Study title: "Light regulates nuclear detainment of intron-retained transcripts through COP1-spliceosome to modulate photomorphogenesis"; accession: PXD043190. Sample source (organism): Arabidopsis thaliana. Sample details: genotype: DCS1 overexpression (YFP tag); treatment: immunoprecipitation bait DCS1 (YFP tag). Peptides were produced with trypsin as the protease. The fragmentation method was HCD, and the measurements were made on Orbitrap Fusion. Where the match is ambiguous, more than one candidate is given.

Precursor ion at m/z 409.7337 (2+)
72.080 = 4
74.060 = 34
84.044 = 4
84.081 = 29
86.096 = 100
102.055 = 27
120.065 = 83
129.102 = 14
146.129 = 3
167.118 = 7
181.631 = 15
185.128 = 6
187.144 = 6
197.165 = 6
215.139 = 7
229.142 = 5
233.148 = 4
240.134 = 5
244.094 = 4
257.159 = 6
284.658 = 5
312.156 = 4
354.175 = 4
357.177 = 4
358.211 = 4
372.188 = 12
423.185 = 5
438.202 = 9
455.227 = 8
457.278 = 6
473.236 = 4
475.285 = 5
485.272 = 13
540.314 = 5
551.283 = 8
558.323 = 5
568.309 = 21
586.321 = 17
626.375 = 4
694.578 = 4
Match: KQDITIT
ID confidence: 98%
Modified residues: none
Precursor error: -2.1 ppm
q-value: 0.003
Observed mass: 817.453 Da
Order taken from the database: K1-Q2
Peak identities: 74.060 is imm. T; 84.044 is imm. Q-NH3; 84.081 is imm. K-NH3; 86.096 is imm. L/I; 102.055 is y1-H2O; 120.065 is y1; 215.139 is y2-H2O; 233.148 is y2; 240.134 is b2-NH3; 244.094 is internal QD; 257.159 is b2; 284.658 is b5-H2O 2+; 354.175 is b3-H2O; 357.177 is internal QDI; 372.188 is b3; 457.278 is a4; 485.272 is b4; 558.323 is a5; 568.309 is b5-H2O; 586.321 is b5